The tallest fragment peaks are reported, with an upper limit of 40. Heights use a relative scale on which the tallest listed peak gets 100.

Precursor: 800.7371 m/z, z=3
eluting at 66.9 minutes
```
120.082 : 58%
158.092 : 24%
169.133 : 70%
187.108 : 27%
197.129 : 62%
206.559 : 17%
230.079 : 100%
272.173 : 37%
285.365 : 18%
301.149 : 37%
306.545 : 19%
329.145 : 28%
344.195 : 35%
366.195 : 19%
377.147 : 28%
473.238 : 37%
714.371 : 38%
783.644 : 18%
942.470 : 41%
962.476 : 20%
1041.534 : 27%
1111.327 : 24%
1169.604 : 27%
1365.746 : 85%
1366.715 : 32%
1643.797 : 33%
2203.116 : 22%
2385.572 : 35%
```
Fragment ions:
ion	m/z
imm(F)	120.08
y1-17	158.09
PV-28 internal	169.13
PV internal	197.13
b3	230.08
y2	272.17
a4	301.15
b4	329.15
PVF internal	344.20
PVFE internal	473.24
y6	714.37
y8	942.47
y9	1041.53
y10	1169.60
y12	1365.75
Top candidate: GGDVFSPVFEPVQVEVGFHTPR [0.90]
Mass error: -0.6 ppm; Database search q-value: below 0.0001; Precursor neutral mass: 2399.189 Da

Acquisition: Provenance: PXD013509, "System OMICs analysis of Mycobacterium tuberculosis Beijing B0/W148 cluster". The biological material was derived from Mycobacterium tuberculosis. Conditions of this sample: material: cells; medium: Middlebrook 7H9 with OADC; extract: whole-cell lysate, in-gel trypsin digest. The enzyme used for digestion was trypsin. Tandem mass spectra were obtained on Q Exactive.